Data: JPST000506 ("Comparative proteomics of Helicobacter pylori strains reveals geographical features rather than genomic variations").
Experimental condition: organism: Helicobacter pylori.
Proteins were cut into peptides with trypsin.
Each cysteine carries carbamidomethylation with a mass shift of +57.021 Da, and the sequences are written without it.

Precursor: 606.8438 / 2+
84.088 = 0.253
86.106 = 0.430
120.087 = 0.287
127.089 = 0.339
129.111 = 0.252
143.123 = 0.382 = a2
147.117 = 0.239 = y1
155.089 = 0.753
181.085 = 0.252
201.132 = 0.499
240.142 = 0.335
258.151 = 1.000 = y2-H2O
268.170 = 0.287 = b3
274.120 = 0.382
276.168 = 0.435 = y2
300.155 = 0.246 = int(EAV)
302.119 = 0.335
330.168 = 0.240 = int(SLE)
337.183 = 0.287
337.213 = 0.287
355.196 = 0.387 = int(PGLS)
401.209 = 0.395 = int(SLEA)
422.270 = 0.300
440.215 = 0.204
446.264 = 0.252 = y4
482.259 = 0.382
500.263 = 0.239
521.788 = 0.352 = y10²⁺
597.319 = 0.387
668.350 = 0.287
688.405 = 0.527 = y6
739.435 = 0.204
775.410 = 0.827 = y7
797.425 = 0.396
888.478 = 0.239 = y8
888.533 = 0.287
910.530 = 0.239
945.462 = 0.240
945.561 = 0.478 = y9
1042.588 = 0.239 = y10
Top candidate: GIPGLSLEAVEK
Estimated probability: 99%
Other contenders: none found
Mods: none | Theoretical neutral mass: 1211.6762 Da | Error: -2.6 ppm | Share of listed intensity explained: 45% | Backbone bonds with an ion: 8 of 11 | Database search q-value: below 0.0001 | Protein match: tRNA uridine 5-carboxymethylaminomethyl modification enzyme MnmG (mnmG, P56138) | Residues: 574-585 | Precursor neutral mass: 1211.673 Da | Residues the ladder does not order: G1-I2, L7-E8, A9-V10